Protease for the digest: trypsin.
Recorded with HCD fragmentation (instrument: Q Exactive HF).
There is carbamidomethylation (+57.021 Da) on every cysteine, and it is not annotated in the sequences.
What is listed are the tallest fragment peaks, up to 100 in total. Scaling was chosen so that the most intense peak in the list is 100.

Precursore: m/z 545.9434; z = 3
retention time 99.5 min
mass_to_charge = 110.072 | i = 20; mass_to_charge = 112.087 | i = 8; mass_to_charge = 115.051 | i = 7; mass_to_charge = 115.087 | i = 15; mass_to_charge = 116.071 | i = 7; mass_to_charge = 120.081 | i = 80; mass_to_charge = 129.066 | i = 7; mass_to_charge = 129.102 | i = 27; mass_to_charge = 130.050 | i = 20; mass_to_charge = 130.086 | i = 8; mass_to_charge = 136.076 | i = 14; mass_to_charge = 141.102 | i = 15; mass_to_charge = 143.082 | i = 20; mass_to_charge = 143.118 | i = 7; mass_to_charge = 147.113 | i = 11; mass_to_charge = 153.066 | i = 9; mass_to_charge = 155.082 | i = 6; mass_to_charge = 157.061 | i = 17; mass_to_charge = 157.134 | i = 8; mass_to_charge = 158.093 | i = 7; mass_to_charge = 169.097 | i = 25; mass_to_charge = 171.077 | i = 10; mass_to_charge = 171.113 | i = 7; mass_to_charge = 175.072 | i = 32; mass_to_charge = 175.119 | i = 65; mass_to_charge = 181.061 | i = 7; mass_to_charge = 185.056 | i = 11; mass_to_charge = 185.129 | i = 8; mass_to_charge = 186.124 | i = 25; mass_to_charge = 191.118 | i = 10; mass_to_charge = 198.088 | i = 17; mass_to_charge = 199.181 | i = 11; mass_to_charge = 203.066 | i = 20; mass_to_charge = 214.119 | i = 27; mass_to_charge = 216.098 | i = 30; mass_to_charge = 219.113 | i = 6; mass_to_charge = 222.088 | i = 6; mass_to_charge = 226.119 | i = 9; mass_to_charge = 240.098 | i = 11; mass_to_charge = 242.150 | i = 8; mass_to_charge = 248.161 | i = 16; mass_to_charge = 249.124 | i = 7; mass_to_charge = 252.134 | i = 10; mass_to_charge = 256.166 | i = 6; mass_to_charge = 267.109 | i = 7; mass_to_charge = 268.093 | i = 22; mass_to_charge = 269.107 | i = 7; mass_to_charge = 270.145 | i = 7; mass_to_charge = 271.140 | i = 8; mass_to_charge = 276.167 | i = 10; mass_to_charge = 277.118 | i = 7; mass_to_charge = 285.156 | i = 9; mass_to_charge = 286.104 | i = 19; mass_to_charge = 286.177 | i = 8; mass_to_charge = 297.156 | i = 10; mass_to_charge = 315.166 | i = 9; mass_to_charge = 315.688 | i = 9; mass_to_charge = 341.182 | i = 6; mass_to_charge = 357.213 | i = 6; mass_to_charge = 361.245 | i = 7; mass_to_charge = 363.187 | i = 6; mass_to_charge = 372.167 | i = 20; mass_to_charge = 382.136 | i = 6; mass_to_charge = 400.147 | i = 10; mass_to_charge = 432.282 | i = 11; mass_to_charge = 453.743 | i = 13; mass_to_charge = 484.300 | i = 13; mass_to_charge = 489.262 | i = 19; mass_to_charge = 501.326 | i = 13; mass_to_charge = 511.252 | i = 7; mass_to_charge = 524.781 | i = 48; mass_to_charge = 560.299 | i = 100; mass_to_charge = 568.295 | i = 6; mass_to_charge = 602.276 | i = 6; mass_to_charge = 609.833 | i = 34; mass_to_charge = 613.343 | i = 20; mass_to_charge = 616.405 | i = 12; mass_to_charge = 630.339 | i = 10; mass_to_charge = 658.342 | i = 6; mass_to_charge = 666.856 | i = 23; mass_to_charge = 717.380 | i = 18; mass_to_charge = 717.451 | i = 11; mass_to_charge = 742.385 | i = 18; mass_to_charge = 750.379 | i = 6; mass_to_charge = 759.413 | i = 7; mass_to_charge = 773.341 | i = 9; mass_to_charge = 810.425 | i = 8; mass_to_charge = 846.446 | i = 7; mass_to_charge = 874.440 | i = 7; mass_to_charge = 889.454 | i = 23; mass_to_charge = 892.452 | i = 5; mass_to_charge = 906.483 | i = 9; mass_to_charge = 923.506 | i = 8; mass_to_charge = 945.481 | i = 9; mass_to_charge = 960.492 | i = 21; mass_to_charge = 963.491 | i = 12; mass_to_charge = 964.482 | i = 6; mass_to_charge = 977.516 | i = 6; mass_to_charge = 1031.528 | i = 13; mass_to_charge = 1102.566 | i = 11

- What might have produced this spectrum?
  DSTNVAAAFEEAVRR (very strong, 99%)

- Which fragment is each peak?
  112.087: immonium R-NH3, 115.087: int AA-CO, 120.081: immonium F, 143.082: int AA, 143.118: int VA-CO, 158.093: y1-NH3, 171.113: int VA, 175.072: a2, 175.119: y1, 185.056: b2-H2O, 186.124: int NV-CO, 191.118: int AF-CO, 198.088: int TN-H2O, 203.066: b2, 214.119: int NV, 216.098: int TN, 219.113: int AF, 242.150: int VAA, 249.124: int FE-CO, 277.118: int FE, 285.156: int NVA, 286.104: b3-H2O, 297.156: int TNV-H2O, 315.166: int TNV, 315.688: y5++, 400.147: b4-H2O, 453.743: y7++, 484.300: y4-NH3, 489.262: y8++, 501.326: y4, 524.781: y9++, 560.299: y10++, 609.833: y11++, 613.343: y5-NH3, 658.342: y12-NH3++, 666.856: y12++, 717.380: y13++, 742.385: y6-NH3, 759.413: y6, 889.454: y7-NH3, 906.483: y7, 960.492: y8-NH3, 977.516: y8, 1031.528: y9-NH3, 1102.566: y10-NH3

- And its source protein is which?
  Ras-related protein Rab-9A (Rab9a, Q9R0M6), residues 157 to 171; it is shared, with other genes numbering 1.

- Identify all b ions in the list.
  b2.

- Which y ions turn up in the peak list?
  y1, y4, y5, y6, y7, y8, y9, y10, y11, y12 and y13.

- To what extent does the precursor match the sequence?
  We calculate m/z 545.9410, so the error is +4.3 ppm.